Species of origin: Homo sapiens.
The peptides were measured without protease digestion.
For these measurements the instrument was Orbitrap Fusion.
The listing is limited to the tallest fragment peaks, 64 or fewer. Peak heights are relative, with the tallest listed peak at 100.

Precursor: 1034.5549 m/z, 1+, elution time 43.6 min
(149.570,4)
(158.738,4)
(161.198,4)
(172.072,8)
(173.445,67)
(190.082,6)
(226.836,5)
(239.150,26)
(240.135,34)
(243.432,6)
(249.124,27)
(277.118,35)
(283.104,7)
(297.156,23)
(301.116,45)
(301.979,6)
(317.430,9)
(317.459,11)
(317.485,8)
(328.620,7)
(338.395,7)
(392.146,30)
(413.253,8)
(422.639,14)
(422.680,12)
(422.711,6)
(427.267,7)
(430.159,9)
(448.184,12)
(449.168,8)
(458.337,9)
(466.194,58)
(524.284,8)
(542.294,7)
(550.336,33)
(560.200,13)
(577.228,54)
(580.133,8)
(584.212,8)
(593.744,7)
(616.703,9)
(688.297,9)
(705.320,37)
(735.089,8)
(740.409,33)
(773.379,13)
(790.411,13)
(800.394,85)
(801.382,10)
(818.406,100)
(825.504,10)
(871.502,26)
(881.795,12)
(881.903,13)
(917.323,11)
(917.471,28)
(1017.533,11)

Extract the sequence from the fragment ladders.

For the precursor at m/z 1034.5549 in charge state 1+, the neutral mass is 1033.548 Da.

b ions read from the N-terminal end; the starting point is a proton (1.007):
b2 277.118: +276.111 = possibly E + F
b3 392.146: +115.028 = D
b4 449.168: +57.022 = G
b5 577.228: +128.060 = Q
b6 705.320: +128.092 = K
b7 818.406: +113.086 = L/I
b8 917.471: +99.065 = V
Mass difference, last b ion to MH+ minus H2O: 99.07 = V

Sequence with mass gaps: [gap 276.111]DGQKLVV. Read L as L or I.

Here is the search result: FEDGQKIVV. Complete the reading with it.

276.111: FE, 276.111 by calculation
Peptide mass: 1033.544 Da (calculated).

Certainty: 99%
Labelled peaks:
mz,ion
249.124,a2
277.118,b2
301.116,internal DGQ
392.146,b3
427.267,internal GQKI
430.159,internal EDGQ
449.168,b4
458.337,y4
560.200,b5-NH3
577.228,b5
688.297,b6-NH3
705.320,b6
790.411,a7
800.394,b7-H2O
801.382,b7-NH3
818.406,b7
917.471,b8
1017.533,p-NH3